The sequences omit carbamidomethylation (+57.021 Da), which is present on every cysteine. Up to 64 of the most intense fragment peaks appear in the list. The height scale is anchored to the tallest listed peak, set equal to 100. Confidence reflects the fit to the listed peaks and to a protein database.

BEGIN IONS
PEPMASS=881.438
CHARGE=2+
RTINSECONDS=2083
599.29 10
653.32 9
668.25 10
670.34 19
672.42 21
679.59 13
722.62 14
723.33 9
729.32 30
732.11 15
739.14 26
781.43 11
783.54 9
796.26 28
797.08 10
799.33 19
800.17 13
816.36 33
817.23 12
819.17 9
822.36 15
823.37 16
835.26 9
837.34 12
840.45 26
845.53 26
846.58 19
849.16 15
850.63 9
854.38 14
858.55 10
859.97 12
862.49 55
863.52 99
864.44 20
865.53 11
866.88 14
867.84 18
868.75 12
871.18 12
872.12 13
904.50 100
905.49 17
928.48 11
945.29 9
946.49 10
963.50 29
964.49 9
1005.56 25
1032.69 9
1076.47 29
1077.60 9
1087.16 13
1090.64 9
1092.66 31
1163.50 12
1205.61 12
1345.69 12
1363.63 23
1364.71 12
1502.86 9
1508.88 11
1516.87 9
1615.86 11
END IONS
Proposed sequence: GIQ[Deamidated]VGTEIM[Oxidation]SGPEADIK
Reliability: 85%
Runners-up: something unlisted 15%
Explained intensity: 25%; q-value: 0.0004; From protein: Large ribosomal subunit protein uL2 (rplB, P42919); Neutral mass: 1760.861 Da
Peak assignments: 668.25 b7-H2O | 672.42 y6 | 729.32 y7 | 781.43 b8-H2O | 799.33 b8 | 816.36 y8 | 817.23 y8 isotope | 928.48 b9-H2O | 946.49 b9 | 963.50 y9 | 964.49 y9 isotope | 1076.47 y10 | 1077.60 y10 isotope | 1205.61 y11 | 1363.63 y13 | 1364.71 y13 isotope | 1615.86 b16

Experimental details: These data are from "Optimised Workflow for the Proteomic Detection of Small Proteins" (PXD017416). The sample material stems from Bacillus subtilis subsp. subtilis str. 168. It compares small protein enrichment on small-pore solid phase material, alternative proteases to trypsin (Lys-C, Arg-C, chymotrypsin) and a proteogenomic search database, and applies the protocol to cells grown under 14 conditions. Recorded for this sample: strain: 168 trp+; material: cells (intracellular proteins); extract: Lys-C digest; method: LTQ Orbitrap Elite, CID. Protease: trypsin. Fragmentation type: CID. Expect fragment mass errors of up to 0.5 m/z.